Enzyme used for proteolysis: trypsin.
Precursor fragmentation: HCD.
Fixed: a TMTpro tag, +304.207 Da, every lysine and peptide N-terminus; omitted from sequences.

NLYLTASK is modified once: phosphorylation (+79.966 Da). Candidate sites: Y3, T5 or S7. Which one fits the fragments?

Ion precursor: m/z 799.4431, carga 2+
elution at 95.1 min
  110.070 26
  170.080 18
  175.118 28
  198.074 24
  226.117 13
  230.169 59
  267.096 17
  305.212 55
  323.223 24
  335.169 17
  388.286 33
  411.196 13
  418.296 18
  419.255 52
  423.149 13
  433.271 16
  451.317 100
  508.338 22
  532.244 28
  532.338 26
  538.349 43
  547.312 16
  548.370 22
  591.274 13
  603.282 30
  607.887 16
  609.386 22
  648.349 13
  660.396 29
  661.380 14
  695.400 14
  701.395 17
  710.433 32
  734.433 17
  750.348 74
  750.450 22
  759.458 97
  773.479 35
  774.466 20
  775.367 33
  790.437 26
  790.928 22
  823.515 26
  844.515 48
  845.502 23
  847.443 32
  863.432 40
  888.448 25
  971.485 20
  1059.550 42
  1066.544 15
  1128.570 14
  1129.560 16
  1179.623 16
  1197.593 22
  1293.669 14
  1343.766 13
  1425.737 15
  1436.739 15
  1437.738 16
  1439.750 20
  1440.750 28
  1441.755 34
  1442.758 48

Judged by y4 at 710.433, b3 at 775.367 and y5 at 823.515, the fit is to Y3 and not to T5. The assignment to Y3 agrees with y2 at 538.349, y4 at 710.433 and b3 at 775.367, while the assignment to S7 does not. Modified at Y3: NLY(ph)LTASK.

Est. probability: 99%
Fragment ions: tag ion (305.212), b1 (419.255), y1 (451.317), b2 (532.338), y2 (538.349), y3 (609.386), y4 (710.433), p-H3PO4^2+ (750.450), b3 (775.367), p-H2O^2+ (790.437), p-NH3^2+ (790.928), y5 (823.515), b4 (888.448), b5-H2O (971.485), y6 (1066.544), b7-H2O (1129.560), y7 (1179.623)